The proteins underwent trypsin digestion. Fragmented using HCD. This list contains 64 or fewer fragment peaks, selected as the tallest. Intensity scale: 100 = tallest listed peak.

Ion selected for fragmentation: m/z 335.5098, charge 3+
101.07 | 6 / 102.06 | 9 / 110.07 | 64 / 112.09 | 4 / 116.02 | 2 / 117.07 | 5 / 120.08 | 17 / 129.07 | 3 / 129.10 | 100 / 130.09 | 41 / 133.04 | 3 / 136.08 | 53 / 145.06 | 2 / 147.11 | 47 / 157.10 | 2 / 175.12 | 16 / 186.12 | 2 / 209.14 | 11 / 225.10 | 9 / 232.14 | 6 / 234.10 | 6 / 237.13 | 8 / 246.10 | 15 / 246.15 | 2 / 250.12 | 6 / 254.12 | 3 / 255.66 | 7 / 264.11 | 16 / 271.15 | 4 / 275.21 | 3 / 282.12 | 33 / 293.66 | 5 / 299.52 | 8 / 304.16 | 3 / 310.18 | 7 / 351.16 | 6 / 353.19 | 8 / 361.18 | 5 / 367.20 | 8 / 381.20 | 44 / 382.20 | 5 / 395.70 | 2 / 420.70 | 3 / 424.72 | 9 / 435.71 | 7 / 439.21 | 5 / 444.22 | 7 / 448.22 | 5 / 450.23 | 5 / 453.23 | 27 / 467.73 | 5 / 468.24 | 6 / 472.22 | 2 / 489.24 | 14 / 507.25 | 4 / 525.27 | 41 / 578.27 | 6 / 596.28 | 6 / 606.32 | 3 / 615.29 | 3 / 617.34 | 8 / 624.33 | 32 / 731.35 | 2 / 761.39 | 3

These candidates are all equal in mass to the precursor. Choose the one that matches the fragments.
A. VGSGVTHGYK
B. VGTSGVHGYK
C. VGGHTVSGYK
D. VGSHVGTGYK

D
b and y ions with a match: 8 for A, 6 for B, 6 for C and 11 for D.

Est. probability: 99%
Marked peaks: H immonium at 110.07, internal-GS-CO at 117.07, a2 at 129.10, y1-NH3 at 130.09, Y immonium at 136.08, internal-GS at 145.06, y1 at 147.11, b2 at 157.10, internal-HV-CO at 209.14, internal-SH at 225.10, internal-HV at 237.13, internal-GSH-H2O at 264.11, internal-GSH at 282.12, y6-NH3++ at 304.16, y2 at 310.18, y3 at 367.20, y7++ at 381.20, b9-H2O++ at 420.70, y8++ at 424.72, y9-H2O++ at 444.22, y4-H2O at 450.23, y9++ at 453.23, y4 at 468.24, y5-H2O at 507.25, y5 at 525.27, y6-H2O at 606.32, y6 at 624.33, y7 at 761.39